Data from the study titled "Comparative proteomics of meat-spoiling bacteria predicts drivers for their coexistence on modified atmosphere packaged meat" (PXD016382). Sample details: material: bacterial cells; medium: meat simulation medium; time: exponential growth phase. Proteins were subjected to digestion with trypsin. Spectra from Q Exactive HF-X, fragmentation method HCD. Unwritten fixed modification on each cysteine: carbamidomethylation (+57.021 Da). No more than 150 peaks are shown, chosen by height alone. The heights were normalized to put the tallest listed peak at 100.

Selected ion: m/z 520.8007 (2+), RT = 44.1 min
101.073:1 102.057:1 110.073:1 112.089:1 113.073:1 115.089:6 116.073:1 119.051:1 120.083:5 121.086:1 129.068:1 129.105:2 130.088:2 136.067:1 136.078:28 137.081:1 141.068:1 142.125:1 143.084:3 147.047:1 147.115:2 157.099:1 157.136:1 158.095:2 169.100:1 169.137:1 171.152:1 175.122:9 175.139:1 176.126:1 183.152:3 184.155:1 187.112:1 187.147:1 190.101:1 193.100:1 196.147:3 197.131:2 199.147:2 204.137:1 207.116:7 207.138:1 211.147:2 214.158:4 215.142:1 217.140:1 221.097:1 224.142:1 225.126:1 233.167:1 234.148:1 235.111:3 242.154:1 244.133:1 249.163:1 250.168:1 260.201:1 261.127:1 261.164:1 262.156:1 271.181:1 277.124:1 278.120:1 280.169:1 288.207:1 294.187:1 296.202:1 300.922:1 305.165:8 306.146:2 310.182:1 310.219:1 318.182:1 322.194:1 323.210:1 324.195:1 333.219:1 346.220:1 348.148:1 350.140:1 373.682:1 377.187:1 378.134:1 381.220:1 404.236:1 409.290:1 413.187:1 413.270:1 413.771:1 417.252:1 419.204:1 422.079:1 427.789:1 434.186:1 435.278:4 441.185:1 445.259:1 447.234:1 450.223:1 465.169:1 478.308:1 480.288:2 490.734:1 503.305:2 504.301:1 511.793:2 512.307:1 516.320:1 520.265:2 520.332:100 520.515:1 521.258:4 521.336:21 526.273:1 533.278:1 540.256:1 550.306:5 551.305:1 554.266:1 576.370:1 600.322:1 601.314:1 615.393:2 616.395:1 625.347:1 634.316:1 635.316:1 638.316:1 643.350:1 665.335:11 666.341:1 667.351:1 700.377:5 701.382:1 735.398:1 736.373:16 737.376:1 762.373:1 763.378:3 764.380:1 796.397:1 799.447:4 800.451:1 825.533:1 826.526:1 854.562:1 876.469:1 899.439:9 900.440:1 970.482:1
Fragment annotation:
ion	m/z
a1	101.073
y1-18	129.105
y1-17	130.088
immonium Y	136.078
immonium Y+i	137.081
y1	147.115
a2	214.158
b2-18	224.142
b2-17	225.126
b2	242.154
y2	260.201
internal-GYG	278.120
b3-18	323.210
b3-17	324.195
internal-VGYG	377.187
b4-17	381.220
internal-GYGY	441.185
y4	480.288
precursor-18^2	511.793
b6-18	600.322
y5	643.350
y6	700.377
y6+i	701.382
y7	799.447
y7+i	800.451
b8-18	876.469
Sequence: QIVGYGYIK
Estimated confidence: near certain
Modified residues: none
Formula: C50H77N11O13
Calculated mass: 1039.5702 Da
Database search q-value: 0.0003
Organism: Brochothrix thermosphacta
Order taken from the database: Q1-I2, G6-Y7